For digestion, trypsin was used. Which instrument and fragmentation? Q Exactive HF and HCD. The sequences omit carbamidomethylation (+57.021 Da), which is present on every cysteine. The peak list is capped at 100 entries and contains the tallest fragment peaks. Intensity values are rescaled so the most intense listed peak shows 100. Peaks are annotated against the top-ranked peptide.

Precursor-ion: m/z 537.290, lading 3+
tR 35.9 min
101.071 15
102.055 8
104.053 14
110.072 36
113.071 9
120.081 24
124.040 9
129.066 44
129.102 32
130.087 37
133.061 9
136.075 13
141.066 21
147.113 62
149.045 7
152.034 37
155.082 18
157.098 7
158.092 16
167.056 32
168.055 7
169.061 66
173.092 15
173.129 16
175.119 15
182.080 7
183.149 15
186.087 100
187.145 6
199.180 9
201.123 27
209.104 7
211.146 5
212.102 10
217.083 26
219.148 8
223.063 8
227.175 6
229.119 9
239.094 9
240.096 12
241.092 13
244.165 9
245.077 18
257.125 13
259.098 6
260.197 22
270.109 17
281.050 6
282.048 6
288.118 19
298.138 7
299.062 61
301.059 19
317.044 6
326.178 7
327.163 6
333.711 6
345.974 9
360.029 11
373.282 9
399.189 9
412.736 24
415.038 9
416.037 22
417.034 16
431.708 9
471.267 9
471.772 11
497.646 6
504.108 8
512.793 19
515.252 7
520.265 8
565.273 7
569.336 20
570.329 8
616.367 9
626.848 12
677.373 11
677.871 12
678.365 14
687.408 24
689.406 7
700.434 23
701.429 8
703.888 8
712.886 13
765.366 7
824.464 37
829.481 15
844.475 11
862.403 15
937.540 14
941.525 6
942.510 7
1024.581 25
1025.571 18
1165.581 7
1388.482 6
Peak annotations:
- 147.11: y1
- 260.20: y2
- 373.28: y3
- 187.15: y3^2
- 616.37: y5
- 687.41: y6
- 824.46: y7
- 412.74: y7^2
- 937.54: y8
- 1024.58: y9
- 512.79: y9^2
- 569.34: y10^2
- 626.85: y11^2
- 677.37: y12^2
- 712.89: y13^2
- 186.09: b2
- 257.13: b3
- 129.10: y1-H2O
- 130.09: y1-NH3
- 703.89: y13-H2O^2
- 169.06: b2-NH3
- 240.10: b3-NH3
- 158.09: a2
- 270.11: internal-ATD-H2O
- 288.12: internal-ATD
- 101.07: Q immonium
- 102.06: E immonium
- 110.07: H immonium
- 677.87: y12^2 iso1
Peptide call: GQATDISIHANELLK [almost certain, 99%]
PTMs: none
Elemental formula: C69H116N20O24
Calculated monoisotopic mass: 1608.8471 Da
Share of listed intensity explained: 44%
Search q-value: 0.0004
Neutral mass: 1608.848 Da
Order not fixed by the main ion series: G1-Q2, N11-E12